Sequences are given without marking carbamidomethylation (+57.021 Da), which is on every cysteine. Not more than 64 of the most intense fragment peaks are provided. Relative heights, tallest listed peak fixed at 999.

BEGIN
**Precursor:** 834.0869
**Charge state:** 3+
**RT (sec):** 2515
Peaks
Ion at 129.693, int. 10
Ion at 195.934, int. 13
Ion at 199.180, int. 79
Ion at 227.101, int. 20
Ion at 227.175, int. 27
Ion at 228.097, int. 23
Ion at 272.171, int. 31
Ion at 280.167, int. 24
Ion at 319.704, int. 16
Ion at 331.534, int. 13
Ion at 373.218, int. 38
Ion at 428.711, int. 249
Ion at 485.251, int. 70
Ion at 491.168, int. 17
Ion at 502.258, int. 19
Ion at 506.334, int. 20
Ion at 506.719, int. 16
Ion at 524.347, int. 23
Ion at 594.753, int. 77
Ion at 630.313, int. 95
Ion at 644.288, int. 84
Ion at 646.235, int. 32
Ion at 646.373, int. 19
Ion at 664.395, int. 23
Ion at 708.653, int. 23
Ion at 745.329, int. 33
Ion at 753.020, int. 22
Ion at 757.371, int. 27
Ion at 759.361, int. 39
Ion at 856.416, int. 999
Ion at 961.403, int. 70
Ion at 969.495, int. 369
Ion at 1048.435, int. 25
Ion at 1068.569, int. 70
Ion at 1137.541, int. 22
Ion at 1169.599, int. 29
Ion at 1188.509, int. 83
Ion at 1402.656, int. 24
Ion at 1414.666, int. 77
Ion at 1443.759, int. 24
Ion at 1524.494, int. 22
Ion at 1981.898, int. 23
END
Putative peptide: LLPSLSASSDSESGTVLPEQETPR, fairly confident
Formula: C105H174N28O42
Calculated mass: 2499.2340 Da
Error: +1.9 ppm
Intensity explained: 76%
Protein match: Transmembrane protein 270 (TMEM270, Q6UE05)
Taxon: Homo sapiens
Matched peaks:
199.180 → a2
227.101 → int. PE
227.175 → b2
272.171 → y2
373.218 → y3
428.711 → y7^2+
485.251 → y8^2+
502.258 → y4
506.334 → b5-H2O
524.347 → b5
630.313 → y5
664.395 → b7-H2O
759.361 → y6
856.416 → y7
969.495 → y8
1068.569 → y9
1137.541 → y22^2+
1169.599 → y10
1414.666 → b15-H2O

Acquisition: The sample material stems from Homo sapiens. The data were collected using HCD fragmentation.